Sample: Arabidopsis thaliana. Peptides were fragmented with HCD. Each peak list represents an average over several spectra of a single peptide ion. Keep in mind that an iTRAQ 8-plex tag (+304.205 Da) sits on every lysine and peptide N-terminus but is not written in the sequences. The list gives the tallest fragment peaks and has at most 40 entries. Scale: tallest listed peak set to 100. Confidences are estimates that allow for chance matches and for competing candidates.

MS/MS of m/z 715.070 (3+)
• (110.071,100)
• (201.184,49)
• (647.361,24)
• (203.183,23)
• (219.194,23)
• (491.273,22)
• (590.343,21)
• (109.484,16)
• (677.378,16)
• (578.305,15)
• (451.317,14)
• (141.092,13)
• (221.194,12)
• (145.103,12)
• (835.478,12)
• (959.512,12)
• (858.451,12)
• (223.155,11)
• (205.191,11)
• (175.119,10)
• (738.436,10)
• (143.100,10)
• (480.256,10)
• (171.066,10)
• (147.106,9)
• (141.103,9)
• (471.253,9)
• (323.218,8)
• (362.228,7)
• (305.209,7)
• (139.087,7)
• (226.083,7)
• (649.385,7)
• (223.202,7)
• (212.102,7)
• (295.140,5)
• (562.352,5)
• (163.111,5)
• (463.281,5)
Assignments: y1 +K (451.32) | y4 +TGE (738.44) | y5 +P (835.48) | b1 +G (362.23) | b2 +E (491.27) | b3 +V (590.34) | b4 +G (647.36) | b6 +PN (858.45) | b7 +T (959.51) | a2 (463.28) | a3 (562.35) | int PN (212.10) | H immonium (110.07) | whole tag (305.21)
Best hit: GEVGPNTVHIPTGEK
Confidence: high
Chemical formula: C80[13C]14H155N25[15N]2O29
Monoisotopic mass: 2142.1894 Da
Bond coverage: 9 of 14
Species: Arabidopsis thaliana